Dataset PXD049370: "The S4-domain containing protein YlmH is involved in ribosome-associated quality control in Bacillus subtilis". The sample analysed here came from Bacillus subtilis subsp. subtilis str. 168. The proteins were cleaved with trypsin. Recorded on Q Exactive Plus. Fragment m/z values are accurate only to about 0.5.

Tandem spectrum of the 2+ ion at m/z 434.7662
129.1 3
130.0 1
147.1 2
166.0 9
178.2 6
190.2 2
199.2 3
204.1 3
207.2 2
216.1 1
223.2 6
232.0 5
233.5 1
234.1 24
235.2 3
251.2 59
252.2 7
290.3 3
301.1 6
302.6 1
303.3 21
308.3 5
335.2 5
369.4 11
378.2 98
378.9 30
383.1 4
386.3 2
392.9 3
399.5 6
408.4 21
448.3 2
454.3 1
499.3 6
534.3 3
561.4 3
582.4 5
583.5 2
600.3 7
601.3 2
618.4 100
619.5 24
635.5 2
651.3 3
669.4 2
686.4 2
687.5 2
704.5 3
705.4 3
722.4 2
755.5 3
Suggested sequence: IHGILTSK (0.99)
Theoretical neutral mass: 867.5178 Da
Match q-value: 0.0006
Protein match: Uncharacterized protein YtoI (ytoI, O34921)
Residues the ladder does not order: none
Peak annotations:
129.1  y1-H2O
147.1  y1
223.2  a2
234.1  y2
251.2  b2
290.3  b3-H2O
308.3  b3
335.2  y3
369.4  y7-H2O(2+)
378.2  y7(2+)
448.3  y4
534.3  b5
561.4  y5
618.4  y6
619.5  y6 isotope
704.5  b7-H2O
722.4  b7
755.5  y7